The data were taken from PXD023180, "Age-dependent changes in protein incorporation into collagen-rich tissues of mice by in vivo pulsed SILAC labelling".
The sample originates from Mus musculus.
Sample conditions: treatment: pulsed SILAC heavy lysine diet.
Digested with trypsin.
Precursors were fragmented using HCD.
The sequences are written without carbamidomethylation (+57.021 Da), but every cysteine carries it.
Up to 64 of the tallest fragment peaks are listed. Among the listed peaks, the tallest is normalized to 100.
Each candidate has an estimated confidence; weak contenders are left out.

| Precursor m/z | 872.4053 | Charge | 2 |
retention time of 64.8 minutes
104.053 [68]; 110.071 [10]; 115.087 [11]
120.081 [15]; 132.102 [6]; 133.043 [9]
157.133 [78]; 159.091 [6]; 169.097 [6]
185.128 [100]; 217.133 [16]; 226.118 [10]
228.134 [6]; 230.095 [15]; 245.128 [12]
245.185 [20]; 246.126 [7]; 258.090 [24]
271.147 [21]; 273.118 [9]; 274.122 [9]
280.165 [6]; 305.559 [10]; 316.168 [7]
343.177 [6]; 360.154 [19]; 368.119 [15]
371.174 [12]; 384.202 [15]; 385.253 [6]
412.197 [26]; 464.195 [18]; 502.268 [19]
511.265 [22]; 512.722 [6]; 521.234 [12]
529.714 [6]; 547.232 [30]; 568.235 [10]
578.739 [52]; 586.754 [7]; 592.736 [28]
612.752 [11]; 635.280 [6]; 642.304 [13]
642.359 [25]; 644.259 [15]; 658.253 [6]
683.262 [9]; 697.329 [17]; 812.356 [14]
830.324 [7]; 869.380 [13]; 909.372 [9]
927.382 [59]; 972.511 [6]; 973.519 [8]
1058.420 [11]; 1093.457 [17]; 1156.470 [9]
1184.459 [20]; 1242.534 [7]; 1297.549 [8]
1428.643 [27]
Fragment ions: 132.102 y1, 245.185 y2, 502.268 y4, 869.380 y7, 1428.643 y12, 185.128 b2, 316.168 b3, 1242.534 b11, 157.133 a2, 360.154 int. PFD, 368.119 int. HDD, 371.174 int. PCL, 697.329 int. PFDSLH, 104.053 Imm-M, 110.071 Imm-H, 120.081 Imm-F, 133.043 Imm-C(cam)
ID: ALMPFDSLHDDPCLL
ID confidence: 0.75
Runners-up: nothing close
Measured neutral mass: 1742.796 Da